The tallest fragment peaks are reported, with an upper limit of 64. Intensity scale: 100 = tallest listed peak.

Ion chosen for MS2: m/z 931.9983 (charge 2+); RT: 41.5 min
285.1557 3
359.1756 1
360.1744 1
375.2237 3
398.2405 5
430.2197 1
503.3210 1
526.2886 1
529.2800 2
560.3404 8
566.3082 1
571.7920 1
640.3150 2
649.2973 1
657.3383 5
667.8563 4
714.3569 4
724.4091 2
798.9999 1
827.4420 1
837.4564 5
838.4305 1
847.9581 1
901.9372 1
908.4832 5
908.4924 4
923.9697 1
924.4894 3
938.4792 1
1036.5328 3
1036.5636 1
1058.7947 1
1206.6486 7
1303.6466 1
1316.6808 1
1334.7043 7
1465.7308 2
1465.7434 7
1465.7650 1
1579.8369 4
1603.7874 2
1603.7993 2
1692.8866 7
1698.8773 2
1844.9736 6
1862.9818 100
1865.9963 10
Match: AVNLMQGLQANYGKDIK (confident)
PTMs: none
Formula: C81H135N23O25S
Calculated mass: 1861.9720 Da
Matched intensity: 78%
Cleavages seen: 12 of 16
Source protein: Periplasmic beta-glucosidase (bglX, A0A3M7L6Z4)
Protein positions: 443-459
Species: Chryseobacterium nematophagum
Neutral mass: 1861.982 Da
Order not fixed by the main ion series: A1-V2, A10-Y12, I16-K17
Identified fragments: {"p+": 1862.98, "y5+": 560.34, "y12+": 1334.70, "y11+": 1206.65, "y15+": 1692.89, "y13+": 1465.74, "y8+": 908.48, "b4+": 398.24, "b6+": 657.34, "y12++": 667.86, "b7+": 714.36, "b3+": 285.16, "y9+": 1036.53, "y3+": 375.22, "b16-H2O+": 1698.88, "b15+": 1603.79, "b5+": 529.28, "b6-NH3+": 640.32, "b12+": 1303.65, "b8+": 827.44, "y15-NH3++": 838.43, "b9-NH3+": 938.48, "int NLM": 359.18, "y10-H2O++": 566.31, "y4+": 503.32}

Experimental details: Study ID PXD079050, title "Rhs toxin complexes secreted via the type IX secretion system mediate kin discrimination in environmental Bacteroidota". The analysed material came from Chryseobacterium nematophagum. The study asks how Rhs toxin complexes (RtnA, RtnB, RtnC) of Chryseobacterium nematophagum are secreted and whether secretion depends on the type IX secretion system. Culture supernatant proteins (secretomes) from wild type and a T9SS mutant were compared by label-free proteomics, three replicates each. Sample conditions: material: culture supernatant (secreted proteins); time: overnight culture; extract: TCA precipitation. Digestion was done with trypsin. The experiment used timsTOF HT as its mass spectrometer.